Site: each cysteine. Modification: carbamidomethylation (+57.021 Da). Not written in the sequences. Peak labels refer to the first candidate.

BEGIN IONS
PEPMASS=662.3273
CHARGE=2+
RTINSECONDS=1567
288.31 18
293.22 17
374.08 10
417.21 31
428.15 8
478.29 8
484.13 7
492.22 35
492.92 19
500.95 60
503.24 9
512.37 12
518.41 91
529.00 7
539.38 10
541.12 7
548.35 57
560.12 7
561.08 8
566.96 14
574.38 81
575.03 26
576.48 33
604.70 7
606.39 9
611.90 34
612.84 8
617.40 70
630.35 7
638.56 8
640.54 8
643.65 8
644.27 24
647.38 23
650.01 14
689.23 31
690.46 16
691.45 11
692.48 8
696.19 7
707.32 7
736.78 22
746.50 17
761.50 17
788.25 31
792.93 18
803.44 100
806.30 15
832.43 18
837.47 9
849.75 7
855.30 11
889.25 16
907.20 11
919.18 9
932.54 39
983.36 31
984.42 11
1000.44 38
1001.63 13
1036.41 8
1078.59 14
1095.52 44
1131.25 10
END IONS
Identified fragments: 288.31: y2, 374.08: y6^2+ or b3-18, 417.21: y3, 503.24: b4-18, 518.41: y4, 548.35: y9^2+, 617.40: y5, 707.32: b6, 746.50: y6, 803.44: y7, 806.30: b7, 932.54: y8, 1036.41: b9, 1078.59: y9-17, 1095.52: y9
Proposed sequence: EVYEGEVTELR, probability 99%
Modified residues: none | Molecular formula: C57H90N14O22 | Theoretical neutral mass: 1322.6354 Da | Mass error: +3.5 ppm | Explained intensity: 38% | Bonds covered: 8 of 10 | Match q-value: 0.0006 | Protein: RuvB-like helicase (Tb04.2L9.390, Q581V4) | Position in protein: 132-142

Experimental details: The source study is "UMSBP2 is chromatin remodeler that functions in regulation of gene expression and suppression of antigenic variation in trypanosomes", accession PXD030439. The sample is from Trypanosoma brucei. Experimental condition: material: cell lysate; treatment: affinity pull-down with TbUMSBP2 bait; extract: high-salt eluate, SDS-PAGE gel band, tryptic digest. The digesting enzyme was trypsin. Fragment spectra were generated by CID and measured on LTQ Orbitrap. Fragments were measured at unit resolution, so match them within 0.5 m/z.